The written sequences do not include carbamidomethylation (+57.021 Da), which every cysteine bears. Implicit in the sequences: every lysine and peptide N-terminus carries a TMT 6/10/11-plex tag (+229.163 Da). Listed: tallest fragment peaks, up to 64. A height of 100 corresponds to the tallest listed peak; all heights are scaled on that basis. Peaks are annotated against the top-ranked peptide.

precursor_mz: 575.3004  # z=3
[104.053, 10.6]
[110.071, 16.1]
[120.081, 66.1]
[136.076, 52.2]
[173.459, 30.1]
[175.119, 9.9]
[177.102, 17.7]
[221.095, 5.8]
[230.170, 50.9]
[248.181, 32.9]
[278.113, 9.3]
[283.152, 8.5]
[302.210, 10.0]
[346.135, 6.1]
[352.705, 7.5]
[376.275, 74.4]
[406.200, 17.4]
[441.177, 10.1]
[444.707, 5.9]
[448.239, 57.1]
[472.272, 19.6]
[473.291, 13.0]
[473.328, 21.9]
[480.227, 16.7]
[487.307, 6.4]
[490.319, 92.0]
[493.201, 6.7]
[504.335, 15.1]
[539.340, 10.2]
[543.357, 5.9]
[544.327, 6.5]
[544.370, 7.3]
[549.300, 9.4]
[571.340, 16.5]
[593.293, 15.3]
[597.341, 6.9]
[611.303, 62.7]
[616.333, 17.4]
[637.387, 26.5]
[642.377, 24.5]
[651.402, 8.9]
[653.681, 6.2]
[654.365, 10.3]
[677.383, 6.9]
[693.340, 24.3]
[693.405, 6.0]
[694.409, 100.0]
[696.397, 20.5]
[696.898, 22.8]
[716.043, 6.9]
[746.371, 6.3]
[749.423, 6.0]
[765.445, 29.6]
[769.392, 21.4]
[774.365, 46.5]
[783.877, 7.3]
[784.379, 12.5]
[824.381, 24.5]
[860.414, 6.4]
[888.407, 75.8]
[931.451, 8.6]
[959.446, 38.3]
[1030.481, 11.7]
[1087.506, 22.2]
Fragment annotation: 376.275 [y1] | 490.319 [y2] | 637.387 [y3] | 694.409 [y4] | 765.445 [y5] | 448.239 [b1] | 611.303 [b2] | 774.365 [b3] | 888.407 [b4] | 959.446 [b5] | 1030.481 [b6] | 1087.506 [b7] | 473.291 [y2-NH3] | 677.383 [y4-NH3] | 593.293 [b2-H2O] | 746.371 [a3] | 860.414 [a4] | 931.451 [a5] | 278.113 [int(YN)] | 441.177 [int(YYN)] | 120.081 [imm(F)] | 136.076 [imm(Y)] | 230.170 [cleaved tag]
Ranked matches:
1. W[Dioxidation]YYNAAGFNK (90%)
Modified residues: dioxidation on W1
Molecular formula: C76[13C]8H116N16[15N]2O21
Cleavages seen: 9 of 9
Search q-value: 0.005
Protein: Cytochrome b-c1 complex subunit 7 (UQCRB, P14927)
Protein positions: 20-29
Organism: Homo sapiens
Neutral mass: 1722.879 Da
Stretches of unproven order: none

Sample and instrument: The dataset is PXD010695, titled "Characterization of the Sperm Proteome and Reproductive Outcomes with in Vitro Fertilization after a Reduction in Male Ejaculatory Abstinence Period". The biological source of the sample is Homo sapiens. Recorded for this sample: material: sperm from semen; clinical group: normal. Enzyme: trypsin. Instrument used: Orbitrap Fusion. Fragmentation used: HCD.